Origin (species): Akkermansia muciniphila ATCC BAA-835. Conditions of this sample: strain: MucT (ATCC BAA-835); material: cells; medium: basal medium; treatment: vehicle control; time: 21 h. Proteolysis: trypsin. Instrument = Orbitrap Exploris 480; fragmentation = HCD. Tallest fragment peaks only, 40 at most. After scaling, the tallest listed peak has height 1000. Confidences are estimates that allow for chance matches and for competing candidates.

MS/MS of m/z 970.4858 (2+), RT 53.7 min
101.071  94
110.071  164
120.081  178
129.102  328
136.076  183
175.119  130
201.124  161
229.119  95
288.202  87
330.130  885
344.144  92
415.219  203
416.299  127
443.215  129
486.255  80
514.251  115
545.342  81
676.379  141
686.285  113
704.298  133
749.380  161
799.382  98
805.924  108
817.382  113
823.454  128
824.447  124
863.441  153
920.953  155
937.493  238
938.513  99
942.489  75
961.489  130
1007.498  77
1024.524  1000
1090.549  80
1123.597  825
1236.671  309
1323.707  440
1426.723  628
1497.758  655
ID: VDDIACSLVSNFMEKLR [very strong]
Modifications: none
Calculated mass: 1938.9543 Da
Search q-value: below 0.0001
From protein: Formate acetyltransferase (Amuc_1543, B2ULH7)
Species: Akkermansia muciniphila
Order taken from the database: none
Ions assigned: y8 1024.524; b3 330.130; y9 1123.597; y13 1497.758; y12 1426.723; y11 1323.707; y10 1236.671; y7 937.493; a4 415.219; imm. F 120.081; SL internal 201.124; y13++ 749.380; y16++ 920.953; y15++ 863.441; y5 676.379; b7 704.298; y1 175.119; p-H2O++ 961.489; b4 443.215; y6 823.454; y3 416.299; b5 514.251; b8 817.382; b7-H2O 686.285; y14++ 805.924; DI internal 229.119; DDI internal 344.144; y2 288.202; y4 545.342; a5 486.255; y8-NH3 1007.498